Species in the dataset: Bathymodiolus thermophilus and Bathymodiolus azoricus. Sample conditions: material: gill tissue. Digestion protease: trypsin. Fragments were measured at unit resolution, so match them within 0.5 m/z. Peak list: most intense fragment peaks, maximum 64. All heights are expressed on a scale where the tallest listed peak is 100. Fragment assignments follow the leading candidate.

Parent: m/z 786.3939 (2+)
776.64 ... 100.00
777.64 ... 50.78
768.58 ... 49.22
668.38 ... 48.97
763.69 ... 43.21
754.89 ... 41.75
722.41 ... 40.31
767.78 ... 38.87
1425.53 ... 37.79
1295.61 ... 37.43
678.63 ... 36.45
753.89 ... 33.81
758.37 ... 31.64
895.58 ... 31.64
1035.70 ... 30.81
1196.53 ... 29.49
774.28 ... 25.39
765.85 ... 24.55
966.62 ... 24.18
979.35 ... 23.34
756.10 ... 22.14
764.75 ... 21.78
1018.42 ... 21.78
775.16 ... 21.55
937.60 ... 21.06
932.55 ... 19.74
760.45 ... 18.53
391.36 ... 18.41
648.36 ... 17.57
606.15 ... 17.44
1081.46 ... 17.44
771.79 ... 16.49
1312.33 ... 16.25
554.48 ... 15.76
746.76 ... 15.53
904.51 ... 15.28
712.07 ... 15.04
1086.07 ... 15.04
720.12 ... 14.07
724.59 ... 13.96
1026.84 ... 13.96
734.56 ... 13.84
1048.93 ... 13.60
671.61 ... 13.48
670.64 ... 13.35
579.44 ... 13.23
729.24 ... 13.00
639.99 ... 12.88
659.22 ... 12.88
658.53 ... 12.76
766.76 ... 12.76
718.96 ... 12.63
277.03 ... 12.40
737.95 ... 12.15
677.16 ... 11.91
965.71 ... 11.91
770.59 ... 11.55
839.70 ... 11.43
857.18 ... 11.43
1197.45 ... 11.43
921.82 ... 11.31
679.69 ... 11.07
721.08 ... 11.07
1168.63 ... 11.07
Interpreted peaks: b2 (277.03); y3 (391.36); y4 (554.48); b5 (606.15); y11 2+ (648.36); b6-H2O (659.22); y5 (668.38); b6 (677.16); b7-H2O (758.37); y7 (895.58); b8 (904.51); y8 (966.62); b9 (1018.42); y9 (1081.46); y10 (1196.53); y10 iso1 (1197.45); y11 (1295.61); b12 (1425.53)
Peptide call: IYVDDAVQNYMLK (confidence 99%)
PTMs: none
Chemical formula: C71H110N16O22S
Theoretical neutral mass: 1570.7701 Da
Mass error: +2.0 ppm
Matched intensity: 29%
Cleavages seen: 9 of 12
Measured neutral mass: 1570.773 Da
Order not shown by the fragments: I1-Y2, V7-Q8, M11-L12